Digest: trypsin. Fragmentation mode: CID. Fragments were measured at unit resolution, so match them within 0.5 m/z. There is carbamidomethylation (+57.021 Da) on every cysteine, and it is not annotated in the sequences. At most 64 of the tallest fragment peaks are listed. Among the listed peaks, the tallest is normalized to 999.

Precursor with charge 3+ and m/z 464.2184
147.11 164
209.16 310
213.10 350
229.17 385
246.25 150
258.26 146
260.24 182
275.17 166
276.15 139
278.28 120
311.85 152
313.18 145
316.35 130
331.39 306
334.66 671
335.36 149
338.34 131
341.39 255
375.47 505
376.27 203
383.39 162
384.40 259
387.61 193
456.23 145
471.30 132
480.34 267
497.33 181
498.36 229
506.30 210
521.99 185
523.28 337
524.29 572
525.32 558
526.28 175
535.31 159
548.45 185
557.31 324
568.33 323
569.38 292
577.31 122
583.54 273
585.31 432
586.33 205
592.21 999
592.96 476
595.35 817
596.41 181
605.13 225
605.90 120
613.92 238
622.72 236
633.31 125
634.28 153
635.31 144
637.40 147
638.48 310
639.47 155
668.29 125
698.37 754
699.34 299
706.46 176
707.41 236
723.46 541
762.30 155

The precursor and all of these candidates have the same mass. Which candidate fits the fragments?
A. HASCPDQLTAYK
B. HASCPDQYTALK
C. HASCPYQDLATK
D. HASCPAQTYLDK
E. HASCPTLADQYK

Result: B, HASCPDQYTALK. For the b and y ions, the match counts are 10 for A, 13 for B, 8 for C, 10 for D and 7 for E.

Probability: 99%
Peak annotations:
  147.11 y1
  209.16 b2
  260.24 y2
  331.39 y3
  334.66 b6^2
  456.23 b4
  480.34 b8^2
  535.31 b5-18
  548.45 y9^2
  592.21 y10^2
  595.35 y5
  596.41 y5 isotope
  622.72 b11^2
  668.29 b6
  723.46 y6